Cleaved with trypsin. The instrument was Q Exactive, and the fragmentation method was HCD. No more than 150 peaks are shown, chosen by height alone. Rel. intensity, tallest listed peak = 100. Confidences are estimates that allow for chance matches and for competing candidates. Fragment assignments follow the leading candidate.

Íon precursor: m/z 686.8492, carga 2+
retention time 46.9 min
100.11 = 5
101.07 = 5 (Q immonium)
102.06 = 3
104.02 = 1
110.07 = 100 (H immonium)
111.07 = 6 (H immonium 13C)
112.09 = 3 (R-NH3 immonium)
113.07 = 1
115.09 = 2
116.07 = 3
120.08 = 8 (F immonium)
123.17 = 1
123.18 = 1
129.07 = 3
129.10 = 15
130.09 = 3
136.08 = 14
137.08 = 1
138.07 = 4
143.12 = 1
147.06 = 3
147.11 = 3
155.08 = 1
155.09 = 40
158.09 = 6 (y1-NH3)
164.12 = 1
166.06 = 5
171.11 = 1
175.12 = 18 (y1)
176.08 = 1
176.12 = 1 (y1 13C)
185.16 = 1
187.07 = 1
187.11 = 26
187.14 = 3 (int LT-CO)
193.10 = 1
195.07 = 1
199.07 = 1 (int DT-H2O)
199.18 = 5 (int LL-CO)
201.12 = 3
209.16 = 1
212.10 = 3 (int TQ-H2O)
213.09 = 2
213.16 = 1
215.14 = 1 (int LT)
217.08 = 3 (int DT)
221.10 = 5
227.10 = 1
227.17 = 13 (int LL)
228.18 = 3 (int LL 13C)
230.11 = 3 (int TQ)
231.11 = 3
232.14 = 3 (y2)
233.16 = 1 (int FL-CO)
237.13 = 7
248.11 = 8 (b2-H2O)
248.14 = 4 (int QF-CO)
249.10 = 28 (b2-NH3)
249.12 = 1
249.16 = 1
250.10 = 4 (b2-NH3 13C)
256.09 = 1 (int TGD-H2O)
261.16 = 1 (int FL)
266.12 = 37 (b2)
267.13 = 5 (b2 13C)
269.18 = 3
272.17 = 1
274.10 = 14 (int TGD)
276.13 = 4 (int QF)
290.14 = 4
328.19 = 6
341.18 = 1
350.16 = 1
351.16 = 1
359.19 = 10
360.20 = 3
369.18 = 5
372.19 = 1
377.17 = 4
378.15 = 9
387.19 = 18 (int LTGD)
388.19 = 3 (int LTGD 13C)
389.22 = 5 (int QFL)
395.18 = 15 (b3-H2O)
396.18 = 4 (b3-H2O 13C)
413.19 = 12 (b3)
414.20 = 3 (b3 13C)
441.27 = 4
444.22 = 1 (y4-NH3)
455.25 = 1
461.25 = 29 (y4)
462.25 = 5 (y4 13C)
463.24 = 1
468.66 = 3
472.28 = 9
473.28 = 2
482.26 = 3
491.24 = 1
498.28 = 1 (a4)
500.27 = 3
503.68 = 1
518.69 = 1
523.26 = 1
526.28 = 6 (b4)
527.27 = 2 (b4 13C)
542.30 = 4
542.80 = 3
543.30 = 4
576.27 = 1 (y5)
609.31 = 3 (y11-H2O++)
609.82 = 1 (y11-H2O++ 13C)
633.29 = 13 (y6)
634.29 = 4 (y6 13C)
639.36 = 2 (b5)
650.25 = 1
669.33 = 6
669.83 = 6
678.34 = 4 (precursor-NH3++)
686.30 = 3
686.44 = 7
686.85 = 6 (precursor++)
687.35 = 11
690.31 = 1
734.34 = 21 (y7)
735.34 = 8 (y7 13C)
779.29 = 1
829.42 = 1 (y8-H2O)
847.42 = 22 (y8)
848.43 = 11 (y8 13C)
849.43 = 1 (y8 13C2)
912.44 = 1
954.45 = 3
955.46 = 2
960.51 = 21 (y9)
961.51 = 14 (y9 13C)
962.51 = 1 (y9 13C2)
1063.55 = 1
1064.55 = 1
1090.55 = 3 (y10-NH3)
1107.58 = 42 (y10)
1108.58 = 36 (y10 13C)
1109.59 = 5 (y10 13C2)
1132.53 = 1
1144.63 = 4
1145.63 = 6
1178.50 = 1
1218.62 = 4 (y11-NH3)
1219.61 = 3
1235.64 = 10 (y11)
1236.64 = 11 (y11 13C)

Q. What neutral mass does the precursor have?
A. By the relation M = (m/z − 1.00728) × 2, M is 1371.684 Da.

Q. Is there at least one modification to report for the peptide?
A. Nope.

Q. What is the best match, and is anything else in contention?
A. HQFLLTGDTQGR
Assignment confidence: 99%
Close rivals: n/a

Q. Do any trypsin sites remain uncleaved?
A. Missed cleavages: none.